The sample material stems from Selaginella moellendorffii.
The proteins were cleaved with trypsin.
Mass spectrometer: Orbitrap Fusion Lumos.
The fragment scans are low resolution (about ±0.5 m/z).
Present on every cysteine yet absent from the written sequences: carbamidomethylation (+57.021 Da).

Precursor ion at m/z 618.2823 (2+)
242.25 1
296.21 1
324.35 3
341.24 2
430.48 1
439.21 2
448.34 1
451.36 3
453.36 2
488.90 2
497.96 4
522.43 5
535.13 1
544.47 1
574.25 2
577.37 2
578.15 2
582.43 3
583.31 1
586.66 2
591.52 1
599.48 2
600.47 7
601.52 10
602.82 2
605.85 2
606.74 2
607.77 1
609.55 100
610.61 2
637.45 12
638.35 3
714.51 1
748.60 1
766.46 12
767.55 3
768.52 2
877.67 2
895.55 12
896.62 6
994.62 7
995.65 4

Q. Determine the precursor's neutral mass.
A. 1234.550 Da = 2 × (m/z − 1.00728).

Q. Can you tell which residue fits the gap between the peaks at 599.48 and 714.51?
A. The residue matching the gap of 115.03 is aspartate (D), residue mass 115.03.

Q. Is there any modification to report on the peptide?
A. Yes. Modification entry: oxidation on M8.

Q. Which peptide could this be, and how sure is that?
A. QLVEEDAM[+15.9949]ER - near certain, 99%

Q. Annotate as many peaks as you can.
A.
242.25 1 ?
296.21 1 ?
324.35 3 b3-NH3
341.24 2 ?
430.48 1 ?
439.21 2 ?
448.34 1 ?
451.36 3 y3
453.36 2 ?
488.90 2 ?
497.96 4 y8²⁺
522.43 5 y4
535.13 1 ?
544.47 1 ?
574.25 2 ?
577.37 2 ?
578.15 2 ?
582.43 3 b5-NH3
583.31 1 b5-NH3 isotope
586.66 2 ?
591.52 1 ?
599.48 2 b5
600.47 7 ?
601.52 10 ?
602.82 2 ?
605.85 2 ?
606.74 2 ?
607.77 1 ?
609.55 100 p-H2O²⁺
610.61 2 ?
637.45 12 y5
638.35 3 y5 isotope
714.51 1 b6
748.60 1 ?
766.46 12 y6
767.55 3 ?
768.52 2 ?
877.67 2 ?
895.55 12 y7
896.62 6 y7 isotope
994.62 7 y8
995.65 4 y8 isotope

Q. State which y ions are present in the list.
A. y3, y4, y5, y6, y7 and y8.